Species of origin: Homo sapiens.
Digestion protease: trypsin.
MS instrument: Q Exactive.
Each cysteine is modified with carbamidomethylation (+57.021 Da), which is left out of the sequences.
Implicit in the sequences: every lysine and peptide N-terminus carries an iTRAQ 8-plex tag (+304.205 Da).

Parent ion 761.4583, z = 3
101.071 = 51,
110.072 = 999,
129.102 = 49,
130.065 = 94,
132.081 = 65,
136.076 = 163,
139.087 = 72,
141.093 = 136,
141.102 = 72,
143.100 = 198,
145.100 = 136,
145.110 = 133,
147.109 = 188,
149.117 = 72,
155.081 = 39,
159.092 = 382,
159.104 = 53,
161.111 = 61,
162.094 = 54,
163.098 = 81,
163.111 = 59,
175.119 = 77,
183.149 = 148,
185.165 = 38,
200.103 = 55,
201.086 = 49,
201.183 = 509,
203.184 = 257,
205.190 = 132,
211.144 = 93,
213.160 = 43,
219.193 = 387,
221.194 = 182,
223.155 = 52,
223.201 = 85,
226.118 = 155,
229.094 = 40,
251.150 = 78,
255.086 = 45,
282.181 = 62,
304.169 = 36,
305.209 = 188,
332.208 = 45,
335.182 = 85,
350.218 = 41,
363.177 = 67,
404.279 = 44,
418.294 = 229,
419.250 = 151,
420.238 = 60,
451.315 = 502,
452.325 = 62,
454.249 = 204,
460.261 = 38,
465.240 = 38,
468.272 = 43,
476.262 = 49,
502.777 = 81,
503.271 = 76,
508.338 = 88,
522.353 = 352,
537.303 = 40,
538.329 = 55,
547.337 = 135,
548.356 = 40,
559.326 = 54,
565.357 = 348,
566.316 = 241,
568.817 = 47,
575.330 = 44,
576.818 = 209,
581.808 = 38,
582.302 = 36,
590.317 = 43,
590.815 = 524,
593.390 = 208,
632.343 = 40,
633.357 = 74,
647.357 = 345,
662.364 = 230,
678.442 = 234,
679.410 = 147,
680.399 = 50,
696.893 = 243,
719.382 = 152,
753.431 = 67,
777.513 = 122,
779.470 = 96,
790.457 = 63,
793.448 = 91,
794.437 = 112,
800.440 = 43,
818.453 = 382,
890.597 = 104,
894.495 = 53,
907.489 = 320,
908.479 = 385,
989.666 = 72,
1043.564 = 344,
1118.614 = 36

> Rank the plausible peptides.
#1 IEDGVPQHLVLVLGGK 0.99

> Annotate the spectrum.
101.071 -> imm(Q); 110.072 -> imm(H); 350.218 -> HLV internal; 363.177 -> PQH internal; 418.294 -> b1; 451.315 -> y1; 476.262 -> PQHL internal; 508.338 -> y2; 547.337 -> b2; 565.357 -> y3; 575.330 -> PQHLV internal; 581.808 -> b8-H2O²⁺; 582.302 -> b8-NH3²⁺; 590.815 -> b8²⁺; 647.357 -> b9²⁺; 662.364 -> b3; 678.442 -> y4; 696.893 -> b10²⁺; 719.382 -> b4; 753.431 -> b11²⁺; 777.513 -> y5; 790.457 -> a5; 800.440 -> b5-H2O; 818.453 -> b5; 890.597 -> y6; 989.666 -> y7; 1043.564 -> b7

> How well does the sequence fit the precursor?
Compared with the calculated m/z (761.4613), the error amounts to -3.9 ppm.

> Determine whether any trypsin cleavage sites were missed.
No missed sites.